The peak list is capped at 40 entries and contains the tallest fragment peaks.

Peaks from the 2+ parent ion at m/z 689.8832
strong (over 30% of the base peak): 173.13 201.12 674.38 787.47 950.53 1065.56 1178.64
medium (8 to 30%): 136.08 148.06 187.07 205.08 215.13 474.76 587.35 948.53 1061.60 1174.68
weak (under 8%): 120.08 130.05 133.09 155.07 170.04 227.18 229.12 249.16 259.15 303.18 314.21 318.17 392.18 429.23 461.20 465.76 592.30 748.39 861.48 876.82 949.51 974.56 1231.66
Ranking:
* SILDYISRLLGE - 0.99
PTMs: none | Calculated monoisotopic mass: 1377.7504 Da | Intensity explained: 88% | Cleavages seen: 10 of 11 | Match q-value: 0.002 | Order not fixed by the main ion series: S1-I2
Peak annotations: 148.06 (y1) | 205.08 (y2) | 318.17 (y3) | 587.35 (y5) | 674.38 (y6) | 787.47 (y7) | 950.53 (y8) | 1065.56 (y9) | 1178.64 (y10) | 201.12 (b2) | 314.21 (b3) | 429.23 (b4) | 592.30 (b5) | 948.53 (b8) | 474.76 (b8++) | 1061.60 (b9) | 1174.68 (b10) | 130.05 (y1-H2O) | 187.07 (y2-H2O) | 465.76 (b8-H2O++) | 173.13 (a2) | 227.18 (int IL) | 229.12 (int LD) | 392.18 (int LDY) | 136.08 (Imm-Y)

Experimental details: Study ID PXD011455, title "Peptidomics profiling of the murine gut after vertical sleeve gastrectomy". The sample analysed here came from Mus musculus. The sample: extract: 80% acetonitrile supernatant, HLB solid phase extraction, reduced and alkylated peptides. Protease treatment was omitted before the peptides were measured. Note that the instrument was Q Exactive.